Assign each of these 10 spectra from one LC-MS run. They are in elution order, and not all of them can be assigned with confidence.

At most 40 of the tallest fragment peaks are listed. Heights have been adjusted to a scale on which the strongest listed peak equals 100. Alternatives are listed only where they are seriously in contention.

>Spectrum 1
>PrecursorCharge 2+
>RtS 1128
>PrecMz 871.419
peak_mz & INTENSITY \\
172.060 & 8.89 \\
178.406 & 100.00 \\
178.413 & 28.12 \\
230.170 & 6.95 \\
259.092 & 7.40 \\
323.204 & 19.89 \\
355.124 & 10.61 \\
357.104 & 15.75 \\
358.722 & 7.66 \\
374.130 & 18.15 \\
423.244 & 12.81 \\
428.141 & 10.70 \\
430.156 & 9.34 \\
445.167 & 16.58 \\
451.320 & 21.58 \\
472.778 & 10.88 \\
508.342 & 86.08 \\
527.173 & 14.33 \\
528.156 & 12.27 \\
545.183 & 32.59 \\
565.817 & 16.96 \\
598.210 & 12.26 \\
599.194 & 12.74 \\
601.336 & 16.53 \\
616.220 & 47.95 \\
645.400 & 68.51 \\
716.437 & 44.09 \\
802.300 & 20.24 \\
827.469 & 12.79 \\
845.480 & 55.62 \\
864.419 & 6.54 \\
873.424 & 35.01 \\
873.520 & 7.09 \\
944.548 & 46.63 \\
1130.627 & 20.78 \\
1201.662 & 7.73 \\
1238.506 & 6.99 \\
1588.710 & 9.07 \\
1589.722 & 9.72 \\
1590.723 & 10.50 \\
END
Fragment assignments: no assignments
Assignment: none found

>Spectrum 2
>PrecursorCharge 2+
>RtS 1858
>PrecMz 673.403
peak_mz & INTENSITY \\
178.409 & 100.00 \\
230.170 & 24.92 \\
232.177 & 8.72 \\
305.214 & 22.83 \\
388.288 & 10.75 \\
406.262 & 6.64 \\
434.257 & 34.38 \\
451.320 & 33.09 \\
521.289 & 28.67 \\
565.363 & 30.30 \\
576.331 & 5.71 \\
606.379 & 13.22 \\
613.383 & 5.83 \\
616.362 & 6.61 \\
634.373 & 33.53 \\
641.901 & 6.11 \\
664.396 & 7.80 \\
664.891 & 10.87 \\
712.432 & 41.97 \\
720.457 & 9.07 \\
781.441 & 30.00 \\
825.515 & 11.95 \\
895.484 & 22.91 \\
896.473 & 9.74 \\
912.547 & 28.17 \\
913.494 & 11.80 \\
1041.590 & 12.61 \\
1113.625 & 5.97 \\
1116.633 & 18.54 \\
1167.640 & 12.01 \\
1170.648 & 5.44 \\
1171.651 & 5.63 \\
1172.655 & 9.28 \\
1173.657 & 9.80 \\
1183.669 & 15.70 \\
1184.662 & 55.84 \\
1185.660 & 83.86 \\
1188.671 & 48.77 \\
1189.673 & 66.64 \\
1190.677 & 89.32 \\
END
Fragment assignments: no assignments
Assignment: no peptide assigned

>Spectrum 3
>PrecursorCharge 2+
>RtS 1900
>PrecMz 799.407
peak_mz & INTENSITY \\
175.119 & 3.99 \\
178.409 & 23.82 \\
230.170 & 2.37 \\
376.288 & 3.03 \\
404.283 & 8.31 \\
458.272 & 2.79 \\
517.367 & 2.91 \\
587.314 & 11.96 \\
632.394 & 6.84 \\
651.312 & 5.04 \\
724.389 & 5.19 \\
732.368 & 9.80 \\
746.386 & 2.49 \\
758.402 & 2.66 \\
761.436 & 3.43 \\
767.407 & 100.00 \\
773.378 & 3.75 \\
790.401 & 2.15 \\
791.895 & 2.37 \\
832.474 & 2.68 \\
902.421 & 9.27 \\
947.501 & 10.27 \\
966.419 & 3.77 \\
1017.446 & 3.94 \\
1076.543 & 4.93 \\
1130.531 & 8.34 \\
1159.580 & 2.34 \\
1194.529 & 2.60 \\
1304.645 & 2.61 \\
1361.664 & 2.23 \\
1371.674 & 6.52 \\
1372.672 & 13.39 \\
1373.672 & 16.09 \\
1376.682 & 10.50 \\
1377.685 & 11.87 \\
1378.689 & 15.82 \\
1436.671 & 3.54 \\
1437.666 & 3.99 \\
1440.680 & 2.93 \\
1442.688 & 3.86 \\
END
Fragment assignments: no assignments
Assignment: not identified

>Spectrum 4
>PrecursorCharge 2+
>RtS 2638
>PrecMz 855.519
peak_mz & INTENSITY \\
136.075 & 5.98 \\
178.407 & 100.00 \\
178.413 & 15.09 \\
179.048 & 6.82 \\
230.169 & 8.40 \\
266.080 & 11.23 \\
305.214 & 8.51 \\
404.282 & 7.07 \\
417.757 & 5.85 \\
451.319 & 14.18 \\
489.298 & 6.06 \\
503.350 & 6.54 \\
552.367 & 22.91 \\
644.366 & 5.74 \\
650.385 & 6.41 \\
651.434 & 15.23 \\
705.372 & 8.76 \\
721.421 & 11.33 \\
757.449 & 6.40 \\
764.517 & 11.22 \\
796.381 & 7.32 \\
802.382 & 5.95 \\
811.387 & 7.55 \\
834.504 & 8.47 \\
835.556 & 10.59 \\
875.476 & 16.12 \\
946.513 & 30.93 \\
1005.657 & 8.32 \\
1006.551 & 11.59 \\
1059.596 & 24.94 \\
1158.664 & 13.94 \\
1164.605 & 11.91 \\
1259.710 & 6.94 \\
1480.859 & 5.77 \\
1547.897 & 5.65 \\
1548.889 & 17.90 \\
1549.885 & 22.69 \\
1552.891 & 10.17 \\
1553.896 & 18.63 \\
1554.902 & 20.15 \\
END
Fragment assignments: no assignments
Assignment: unassigned

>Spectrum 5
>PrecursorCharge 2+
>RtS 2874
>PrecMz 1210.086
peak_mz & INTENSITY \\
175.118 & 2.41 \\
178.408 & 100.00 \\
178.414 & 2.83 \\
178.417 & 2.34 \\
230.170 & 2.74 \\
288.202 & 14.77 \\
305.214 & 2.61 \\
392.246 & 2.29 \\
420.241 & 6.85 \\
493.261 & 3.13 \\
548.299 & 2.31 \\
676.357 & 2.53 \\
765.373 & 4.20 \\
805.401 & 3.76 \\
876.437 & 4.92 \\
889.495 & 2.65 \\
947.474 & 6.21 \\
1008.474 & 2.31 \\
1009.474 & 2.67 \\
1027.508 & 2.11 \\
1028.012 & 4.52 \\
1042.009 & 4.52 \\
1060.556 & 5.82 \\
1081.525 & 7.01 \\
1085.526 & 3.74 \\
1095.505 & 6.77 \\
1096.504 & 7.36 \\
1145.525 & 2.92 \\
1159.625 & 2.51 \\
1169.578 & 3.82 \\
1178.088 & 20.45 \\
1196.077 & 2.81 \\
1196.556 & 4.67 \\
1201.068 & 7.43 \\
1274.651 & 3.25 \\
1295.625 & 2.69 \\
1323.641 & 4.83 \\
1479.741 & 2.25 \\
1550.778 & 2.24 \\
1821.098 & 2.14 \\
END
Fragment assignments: no assignments
Assignment: no confident match

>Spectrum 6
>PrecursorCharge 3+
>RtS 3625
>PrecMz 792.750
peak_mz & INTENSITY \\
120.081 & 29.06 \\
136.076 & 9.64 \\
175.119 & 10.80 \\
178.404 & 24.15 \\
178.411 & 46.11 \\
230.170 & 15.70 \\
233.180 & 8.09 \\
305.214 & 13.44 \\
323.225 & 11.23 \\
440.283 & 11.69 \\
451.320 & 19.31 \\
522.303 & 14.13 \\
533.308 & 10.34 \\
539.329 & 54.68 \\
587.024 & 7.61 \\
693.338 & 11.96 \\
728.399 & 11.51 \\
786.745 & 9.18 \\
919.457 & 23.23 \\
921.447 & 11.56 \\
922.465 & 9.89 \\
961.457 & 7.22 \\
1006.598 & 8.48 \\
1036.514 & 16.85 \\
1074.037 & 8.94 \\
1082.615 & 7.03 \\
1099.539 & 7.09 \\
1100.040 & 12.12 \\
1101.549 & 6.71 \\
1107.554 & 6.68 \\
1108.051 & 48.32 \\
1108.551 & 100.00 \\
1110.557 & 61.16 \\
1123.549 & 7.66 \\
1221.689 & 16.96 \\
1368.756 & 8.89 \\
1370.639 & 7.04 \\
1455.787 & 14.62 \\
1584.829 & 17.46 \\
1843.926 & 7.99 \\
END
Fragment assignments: no assignments
Assignment: none found

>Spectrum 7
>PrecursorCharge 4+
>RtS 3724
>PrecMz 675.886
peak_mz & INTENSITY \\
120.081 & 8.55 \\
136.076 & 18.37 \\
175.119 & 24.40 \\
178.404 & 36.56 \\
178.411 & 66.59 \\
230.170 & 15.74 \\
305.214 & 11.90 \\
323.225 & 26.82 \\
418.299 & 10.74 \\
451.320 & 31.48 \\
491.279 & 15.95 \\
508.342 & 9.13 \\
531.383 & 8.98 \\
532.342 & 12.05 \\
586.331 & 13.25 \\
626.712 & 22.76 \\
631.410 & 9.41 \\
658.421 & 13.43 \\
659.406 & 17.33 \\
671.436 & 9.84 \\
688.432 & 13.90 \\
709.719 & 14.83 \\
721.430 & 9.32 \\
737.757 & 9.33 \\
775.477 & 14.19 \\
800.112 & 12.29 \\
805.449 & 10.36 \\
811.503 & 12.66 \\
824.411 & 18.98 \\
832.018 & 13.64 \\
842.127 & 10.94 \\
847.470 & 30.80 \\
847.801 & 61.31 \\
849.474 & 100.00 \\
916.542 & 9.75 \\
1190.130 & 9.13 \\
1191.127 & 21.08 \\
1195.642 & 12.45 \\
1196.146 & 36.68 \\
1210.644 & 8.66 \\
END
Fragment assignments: no assignments
Assignment: unknown

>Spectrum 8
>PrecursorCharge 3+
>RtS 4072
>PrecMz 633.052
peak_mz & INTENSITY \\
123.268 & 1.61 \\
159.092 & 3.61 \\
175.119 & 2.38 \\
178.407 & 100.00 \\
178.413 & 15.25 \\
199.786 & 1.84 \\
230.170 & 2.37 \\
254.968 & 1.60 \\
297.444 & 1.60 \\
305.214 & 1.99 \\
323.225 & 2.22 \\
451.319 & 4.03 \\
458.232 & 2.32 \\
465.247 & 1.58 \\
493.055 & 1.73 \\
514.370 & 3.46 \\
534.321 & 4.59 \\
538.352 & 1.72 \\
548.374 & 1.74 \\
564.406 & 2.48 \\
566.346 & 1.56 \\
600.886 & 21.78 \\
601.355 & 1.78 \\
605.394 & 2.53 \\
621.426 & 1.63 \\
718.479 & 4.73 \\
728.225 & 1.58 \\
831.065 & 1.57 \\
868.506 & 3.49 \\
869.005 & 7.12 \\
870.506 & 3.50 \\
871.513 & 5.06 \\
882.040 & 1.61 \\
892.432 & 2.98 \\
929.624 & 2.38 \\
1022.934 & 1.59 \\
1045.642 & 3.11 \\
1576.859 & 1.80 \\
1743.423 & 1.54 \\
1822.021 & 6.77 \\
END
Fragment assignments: no assignments
Assignment: not identified

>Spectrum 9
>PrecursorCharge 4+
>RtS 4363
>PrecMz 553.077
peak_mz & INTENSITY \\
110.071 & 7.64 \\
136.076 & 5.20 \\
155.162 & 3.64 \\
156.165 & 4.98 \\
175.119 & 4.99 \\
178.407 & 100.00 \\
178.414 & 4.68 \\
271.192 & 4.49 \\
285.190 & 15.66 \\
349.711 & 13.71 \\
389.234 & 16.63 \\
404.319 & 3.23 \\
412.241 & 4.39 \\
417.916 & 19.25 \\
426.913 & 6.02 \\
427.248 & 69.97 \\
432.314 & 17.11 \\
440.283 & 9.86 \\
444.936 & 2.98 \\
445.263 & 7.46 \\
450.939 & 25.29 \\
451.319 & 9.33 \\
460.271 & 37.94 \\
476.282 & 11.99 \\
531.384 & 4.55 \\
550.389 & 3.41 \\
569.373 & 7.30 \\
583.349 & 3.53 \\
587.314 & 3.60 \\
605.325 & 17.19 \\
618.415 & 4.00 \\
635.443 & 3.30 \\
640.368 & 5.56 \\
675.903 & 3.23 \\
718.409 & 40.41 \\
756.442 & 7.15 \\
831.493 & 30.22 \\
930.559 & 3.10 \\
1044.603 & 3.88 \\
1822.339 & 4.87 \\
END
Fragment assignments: no assignments
Assignment: unassigned

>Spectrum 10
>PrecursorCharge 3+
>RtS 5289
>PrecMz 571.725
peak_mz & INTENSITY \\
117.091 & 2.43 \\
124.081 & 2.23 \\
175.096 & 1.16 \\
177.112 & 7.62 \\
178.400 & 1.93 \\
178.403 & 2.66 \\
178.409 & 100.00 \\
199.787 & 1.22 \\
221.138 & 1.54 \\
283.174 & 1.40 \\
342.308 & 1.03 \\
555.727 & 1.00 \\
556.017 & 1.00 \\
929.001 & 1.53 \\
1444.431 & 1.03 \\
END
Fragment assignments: no assignments
Assignment: not identified

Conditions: The sample comes from Homo sapiens. Conditions of this sample: strain: HCT116; material: cell lysate; extract: soluble fraction after 48-58 °C heat gradient; multiplexed treatments: water control, O-acetyl-ADP-ribose, ADP-ribose, nicotinamide, NAD, AMP (1 mM each). The digestion used trypsin. Setup: Orbitrap Fusion Lumos, HCD.